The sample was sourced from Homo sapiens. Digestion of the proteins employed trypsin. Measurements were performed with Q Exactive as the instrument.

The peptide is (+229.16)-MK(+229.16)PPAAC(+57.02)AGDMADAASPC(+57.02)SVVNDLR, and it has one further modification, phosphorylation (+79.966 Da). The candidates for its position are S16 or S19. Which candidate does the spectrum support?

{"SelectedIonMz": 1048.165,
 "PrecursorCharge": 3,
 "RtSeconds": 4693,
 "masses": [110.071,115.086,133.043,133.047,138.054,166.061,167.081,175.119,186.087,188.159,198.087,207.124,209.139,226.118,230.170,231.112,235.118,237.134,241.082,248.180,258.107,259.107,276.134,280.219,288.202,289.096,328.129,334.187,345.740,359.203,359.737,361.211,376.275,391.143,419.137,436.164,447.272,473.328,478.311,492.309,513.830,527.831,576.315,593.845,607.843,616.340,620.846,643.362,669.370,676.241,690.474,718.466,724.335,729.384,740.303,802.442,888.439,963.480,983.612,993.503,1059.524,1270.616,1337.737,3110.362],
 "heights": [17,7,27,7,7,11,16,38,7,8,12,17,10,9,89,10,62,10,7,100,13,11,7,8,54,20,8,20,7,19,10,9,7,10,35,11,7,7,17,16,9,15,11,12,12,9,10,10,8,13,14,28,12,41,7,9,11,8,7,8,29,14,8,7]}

S16 carries the modification: (+229.16)-MK(+229.16)PPAAC(+57.02)AGDMADAAS(+79.97)PC(+57.02)SVVNDLR. Putting the modification on S16 matches y7 at 802.442 and y9 at 1059.524; putting it on S19 does not.

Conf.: 90%
Peak identities: 133.043 is imm C(cam); 175.119 is y1; 230.170 is intact tag; 258.107 is internal-ADA; 288.202 is y2; 289.096 is internal-C(+57.02)AG; 359.737 is b2^2+; 361.211 is b1; 492.309 is b5^2+; 527.831 is b6^2+; 607.843 is b7^2+; 616.340 is y5; 643.362 is b8^2+; 690.474 is a2; 718.466 is b2; 729.384 is b10^2+; 802.442 is y7; 983.612 is b5; 1059.524 is y9; 1270.616 is y12-H3PO4